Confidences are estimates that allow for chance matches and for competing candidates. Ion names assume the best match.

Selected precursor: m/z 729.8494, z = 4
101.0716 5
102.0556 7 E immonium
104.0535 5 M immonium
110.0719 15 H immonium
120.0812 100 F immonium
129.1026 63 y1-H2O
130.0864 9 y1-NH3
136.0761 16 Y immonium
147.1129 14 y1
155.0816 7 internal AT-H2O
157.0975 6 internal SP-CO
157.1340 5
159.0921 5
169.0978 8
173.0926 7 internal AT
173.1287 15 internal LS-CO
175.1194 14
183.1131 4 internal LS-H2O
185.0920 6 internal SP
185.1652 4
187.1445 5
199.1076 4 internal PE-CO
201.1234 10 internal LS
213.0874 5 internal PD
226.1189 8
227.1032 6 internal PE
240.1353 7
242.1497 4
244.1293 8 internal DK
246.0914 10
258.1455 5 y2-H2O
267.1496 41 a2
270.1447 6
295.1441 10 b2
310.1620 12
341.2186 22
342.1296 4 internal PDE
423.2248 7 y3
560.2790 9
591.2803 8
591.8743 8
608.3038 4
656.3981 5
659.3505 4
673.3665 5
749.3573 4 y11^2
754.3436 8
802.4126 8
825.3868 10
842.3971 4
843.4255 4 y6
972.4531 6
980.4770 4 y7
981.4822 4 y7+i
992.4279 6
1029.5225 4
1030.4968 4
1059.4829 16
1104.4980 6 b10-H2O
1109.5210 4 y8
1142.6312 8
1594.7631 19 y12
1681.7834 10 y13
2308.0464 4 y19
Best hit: FFADKPDEATLSPEMKEHYEKFEK
Match confidence: very likely, 90%
Other possibilities: none found
Mods: none; Error: -0.1 ppm; Explained intensity: 65%; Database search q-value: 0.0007; Stretches of unproven order: A3-K5, P6-L11, E14-K16, Y19-K21, F22-E23

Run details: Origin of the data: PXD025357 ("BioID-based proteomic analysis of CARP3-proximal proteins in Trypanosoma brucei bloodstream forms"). Taxon: Trypanosoma brucei. The sample: material: cells; time: bloodstream form. Proteolysis was carried out with trypsin. For these measurements the instrument was Q Exactive. These are deconvoluted peaks, so an ion of higher charge, the precursor included, can appear at its 1+ m/z.